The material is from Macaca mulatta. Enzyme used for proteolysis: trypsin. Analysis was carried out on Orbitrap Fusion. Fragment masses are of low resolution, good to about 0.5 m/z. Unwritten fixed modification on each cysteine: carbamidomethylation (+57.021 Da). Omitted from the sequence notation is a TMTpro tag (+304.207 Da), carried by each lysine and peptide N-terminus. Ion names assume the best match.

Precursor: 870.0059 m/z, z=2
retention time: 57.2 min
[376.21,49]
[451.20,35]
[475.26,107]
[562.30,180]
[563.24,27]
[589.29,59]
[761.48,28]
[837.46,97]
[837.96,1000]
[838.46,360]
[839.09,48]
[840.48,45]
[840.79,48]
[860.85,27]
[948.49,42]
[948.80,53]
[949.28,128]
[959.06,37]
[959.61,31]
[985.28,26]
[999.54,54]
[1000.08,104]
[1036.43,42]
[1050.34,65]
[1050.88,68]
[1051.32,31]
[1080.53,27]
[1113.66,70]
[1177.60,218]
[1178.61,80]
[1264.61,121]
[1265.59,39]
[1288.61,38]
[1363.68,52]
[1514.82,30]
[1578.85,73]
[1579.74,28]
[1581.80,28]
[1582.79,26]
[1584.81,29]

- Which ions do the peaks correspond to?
  451.20: y1, 1080.53: y7, 1177.60: y8, 589.29: y8++, 1264.61: y9, 1363.68: y10, 376.21: b1, 475.26: b2, 562.30: b3, 1288.61: b10, 860.85: parent-H2O++, 563.24: b3 isotope, 1178.61: y8 isotope, 1265.59: y9 isotope

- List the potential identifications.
  - AVSPPASNM(ox)LK 99%

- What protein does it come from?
  Cysteine rich secretory protein 3 (CRISP3, F7FY55), residues 102 to 112 (not unique: other genes encoding it, 1).

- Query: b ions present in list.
  b1, b2, b3 and b10.

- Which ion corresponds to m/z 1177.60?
  The ion at m/z 1177.60 is y8, corresponding to the last 8 residues (PPASNMLK), charge 1+.

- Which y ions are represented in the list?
  y1, y7, y8, y9 and y10.